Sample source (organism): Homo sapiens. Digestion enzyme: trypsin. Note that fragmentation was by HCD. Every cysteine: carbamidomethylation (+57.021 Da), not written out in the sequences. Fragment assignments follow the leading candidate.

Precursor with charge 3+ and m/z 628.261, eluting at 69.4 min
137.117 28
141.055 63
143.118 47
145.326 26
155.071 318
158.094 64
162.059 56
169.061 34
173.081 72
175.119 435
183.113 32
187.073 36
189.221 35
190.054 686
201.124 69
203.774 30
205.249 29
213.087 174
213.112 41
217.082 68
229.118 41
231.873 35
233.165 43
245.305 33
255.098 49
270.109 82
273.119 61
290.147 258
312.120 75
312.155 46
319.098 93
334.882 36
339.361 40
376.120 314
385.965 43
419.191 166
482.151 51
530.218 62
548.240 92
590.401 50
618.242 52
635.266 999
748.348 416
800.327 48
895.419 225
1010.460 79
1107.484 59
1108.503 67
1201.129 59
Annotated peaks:
y_1+ +R: 175.119
y_2+ +D: 290.147
y_3+ +E: 419.191
y_4+ +E: 548.240
y_5+ +S: 635.266
y_6+ +L: 748.348
y_7+ +F: 895.419
y_8+ +D: 1010.460
b_1+ +(ac)-M(ox): 190.054
b_2+ +E: 319.098
b_3+ +G: 376.120
y_1-NH3+: 158.094
y_2-NH3+: 273.119
y_4-H2O+: 530.218
y_5-NH3+: 618.242
b_2-CH4SO+: 255.098
b_3-CH4SO+: 312.120
a_1+: 162.059
int EG-H2O: 169.061
int LS-H2O: 183.113
int EG: 187.073
int LS: 201.124
int PD: 213.087
int SE: 217.082
int LD: 229.118
int DGP: 270.109
Proposed sequence: (ac)-M(ox)EGLDDGPDFLSEEDR
Probability correct: 99%
Formula: C77H115N19O34S | Calculated mass: 1881.7575 Da | Intensity explained: 78% | Species: Homo sapiens | Measured neutral mass: 1881.761 Da | Order not shown by the fragments: L4-P8